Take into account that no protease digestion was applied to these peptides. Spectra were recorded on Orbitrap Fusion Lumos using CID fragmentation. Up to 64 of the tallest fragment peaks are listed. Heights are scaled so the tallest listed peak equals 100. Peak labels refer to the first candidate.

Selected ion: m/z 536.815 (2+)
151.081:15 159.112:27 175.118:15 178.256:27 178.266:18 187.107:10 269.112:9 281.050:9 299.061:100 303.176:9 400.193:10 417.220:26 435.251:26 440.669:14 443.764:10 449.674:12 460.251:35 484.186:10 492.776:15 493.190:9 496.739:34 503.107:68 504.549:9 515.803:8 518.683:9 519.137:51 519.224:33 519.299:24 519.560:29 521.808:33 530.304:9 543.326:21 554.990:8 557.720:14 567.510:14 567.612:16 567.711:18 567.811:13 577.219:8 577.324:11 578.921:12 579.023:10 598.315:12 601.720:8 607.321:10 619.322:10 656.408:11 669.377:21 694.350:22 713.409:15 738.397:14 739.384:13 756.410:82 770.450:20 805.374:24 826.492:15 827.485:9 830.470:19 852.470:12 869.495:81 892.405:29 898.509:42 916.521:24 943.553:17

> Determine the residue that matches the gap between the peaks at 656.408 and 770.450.
That is a gap of 114.042, so it matches asparagine (N) (residue mass 114.043).

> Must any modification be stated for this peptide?
No modification to report.

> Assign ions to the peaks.
175.118 y1; 303.176 y2; 417.220 y3; 530.304 y4; 443.764 y7++; 187.107 b2; 543.326 b5; 656.408 b6; 770.450 b7; 898.509 b8; 400.193 y3-NH3; 669.377 y5-NH3; 756.410 y6-NH3; 869.495 y7-NH3; 435.251 y7-NH3++; 159.112 a2

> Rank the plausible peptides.
1. SVLSRINQR (99%)

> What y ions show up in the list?
y1, y2, y3, y4 and y7.

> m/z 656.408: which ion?
m/z 656.408 is identified as b6, representing the first 6 residues (SVLSRI), charge 1+.